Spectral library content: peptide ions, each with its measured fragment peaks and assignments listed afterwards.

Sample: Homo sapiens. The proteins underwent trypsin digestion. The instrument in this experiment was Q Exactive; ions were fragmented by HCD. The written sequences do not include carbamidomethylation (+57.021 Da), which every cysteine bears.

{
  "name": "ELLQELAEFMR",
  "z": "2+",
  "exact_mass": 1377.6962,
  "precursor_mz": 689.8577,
  "peaks": [[101.071,18,"imm Q"],[102.055,5,"a1"],[104.053,4,"imm M"],[120.081,57,"imm F"],[129.103,7],[131.118,7],[136.076,20],[147.113,6],[150.059,5],[157.133,6],[159.091,14],[173.128,5],[175.119,16,"y1"],[197.128,8],[199.181,5,"int LL-CO"],[215.139,70,"a2"],[225.124,27,"b2-H2O"],[227.176,5,"int LL"],[229.118,14],[242.150,49,"int LQ"],[243.133,81,"b2"],[244.092,4],[245.132,5],[258.108,17,"int QE"],[262.119,7],[306.160,14,"y2"],[310.213,6],[338.208,19,"b3-H2O"],[354.166,14],[355.232,13,"int LLQ"],[356.219,15,"b3"],[359.353,4],[371.192,15,"int LQE"],[374.246,4],[376.185,19],[381.020,4],[403.001,7],[453.225,29,"y3"],[466.268,7,"b4-H2O"],[473.145,4],[478.198,17],[503.243,17,"y8-H2O 2+"],[509.316,4],[516.316,6],[582.269,29,"y4"],[595.309,13,"b5-H2O"],[613.316,7,"b5"],[619.284,4],[629.399,5],[653.306,77,"y5"],[706.027,4],[766.391,86,"y6"],[872.492,20],[877.430,4,"y7-H2O"],[878.417,5],[895.432,100,"y7"],[903.489,5],[904.487,5],[969.521,5],[1003.527,13],[1005.479,6,"y8-H2O"],[1006.468,33,"y8-NH3"],[1023.494,81,"y8"],[1136.573,41,"y9"]]
}
How sure: 0.99

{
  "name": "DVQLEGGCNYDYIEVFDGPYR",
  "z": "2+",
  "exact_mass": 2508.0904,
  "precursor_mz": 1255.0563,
  "peaks": [[101.072,8,"imm Q"],[138.055,3],[175.119,7,"y1"],[187.108,13,"a2"],[204.087,7],[215.102,18,"b2"],[232.130,3],[242.150,7,"int QL"],[274.092,3],[279.134,41],[343.161,81,"b3"],[350.171,8],[354.165,3],[366.140,6],[371.193,10,"int QLE"],[435.236,12,"y3"],[456.245,40,"b4"],[492.256,95,"y4"],[540.268,3],[557.291,3,"a5"],[585.287,23,"b5"],[607.284,41,"y5"],[642.308,8,"b6"],[667.207,3],[699.327,8,"b7"],[754.350,100,"y6"],[853.419,42,"y7"],[859.355,3,"b8"],[961.359,16],[963.383,5],[964.437,3],[973.394,3,"b9"],[982.461,70,"y8"],[1084.460,7],[1095.546,36,"y9"],[1097.538,9],[1119.441,3,"b10-NH3"],[1136.469,16,"b10"],[1139.489,9,"y19-NH3 2+"],[1147.974,3],[1148.497,3],[1246.537,3,"precursor-NH3 2+"],[1251.480,3,"b11"],[1257.538,3],[1258.605,27,"y10"],[1326.557,4],[1373.640,34,"y11"],[1413.601,3],[1414.573,6,"b12"],[1415.535,3],[1510.635,4],[1527.661,3],[1536.700,11,"y12"],[1537.716,15,"y12 isotope"],[1538.683,5],[1650.762,12],[1810.727,6],[1867.761,9],[1869.724,6],[1924.824,30,"y16"],[1927.769,7],[2053.861,10,"y17"],[2054.801,7],[2166.895,3]]
}
How sure: 0.99

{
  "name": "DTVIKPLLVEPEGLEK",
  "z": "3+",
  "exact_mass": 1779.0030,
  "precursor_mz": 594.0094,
  "peaks": [[102.056,21,"imm E"],[108.321,3],[115.087,3],[126.055,3],[129.102,63,"y1-H2O"],[144.065,23],[147.112,5,"y1"],[171.076,4],[185.165,12,"int VI-CO"],[189.087,36,"a2"],[199.071,14,"b2-H2O"],[201.122,11,"int TV"],[209.092,7,"int EP-H2O"],[211.144,7,"int PL"],[212.915,3],[212.935,4],[213.159,4,"int VI"],[217.083,25,"b2"],[227.102,5,"int EP"],[229.118,14,"int VE"],[242.185,4,"int IK"],[258.144,3,"y2-H2O"],[276.156,10,"y2"],[298.139,23,"b3-H2O"],[316.149,16,"b3"],[324.229,6,"int PLL"],[336.683,4,"y6 2+"],[337.187,4],[339.238,3,"int IKP"],[369.214,5],[395.154,3],[397.206,6,"int PEGL"],[429.237,5,"b4"],[446.260,22,"y4"],[452.323,33,"int IKPL"],[480.316,4],[526.250,7,"int PEGLE"],[544.261,3],[551.391,14],[565.404,10],[575.307,8,"y5"],[664.474,5],[665.478,6],[672.356,100,"y6"],[749.463,3,"b7-H2O"],[767.468,20,"b7"],[783.381,19,"y7-H2O"],[793.508,4],[801.395,23,"y7"],[862.545,4,"b8-H2O"],[880.544,33,"b8"],[900.464,18,"y8"],[1223.679,17,"y11"]]
}
How sure: 0.99

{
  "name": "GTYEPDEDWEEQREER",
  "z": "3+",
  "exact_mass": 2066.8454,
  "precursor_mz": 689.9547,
  "peaks": [[110.072,5],[119.082,5],[129.103,7],[130.086,5],[131.081,5,"a2"],[136.076,43,"imm Y"],[147.113,11],[166.061,7],[175.119,5,"y1"],[185.129,3],[220.108,7],[227.102,15],[230.114,7],[237.136,14],[246.145,8],[265.119,8],[290.145,3],[293.113,16],[304.130,19,"b3-H2O"],[304.161,3,"y2"],[320.135,6],[322.139,3,"b3"],[358.197,44],[389.181,13],[394.717,7],[444.224,7],[444.285,11],[445.120,7],[445.253,5],[445.758,16],[445.852,5],[446.250,15],[451.184,5,"b4"],[500.192,3],[506.261,58],[523.234,6],[526.288,6],[530.731,5],[539.898,13],[581.267,7,"y8 2+"],[605.317,18],[622.521,6],[642.533,9],[642.784,8],[647.035,6],[647.282,13],[647.538,6],[664.925,3],[691.857,21],[692.382,8],[698.357,6],[703.303,9,"y10 2+"],[703.802,10,"y10 2+ isotope"],[760.812,3,"y11 2+"],[783.669,13],[809.341,100,"y12 2+"],[831.384,3],[838.393,7],[854.327,9],[864.859,9,"y13-H2O 2+"],[873.862,13,"y13 2+"],[917.430,7],[955.394,11,"y14 2+"],[1022.417,24]]
}
How sure: 0.99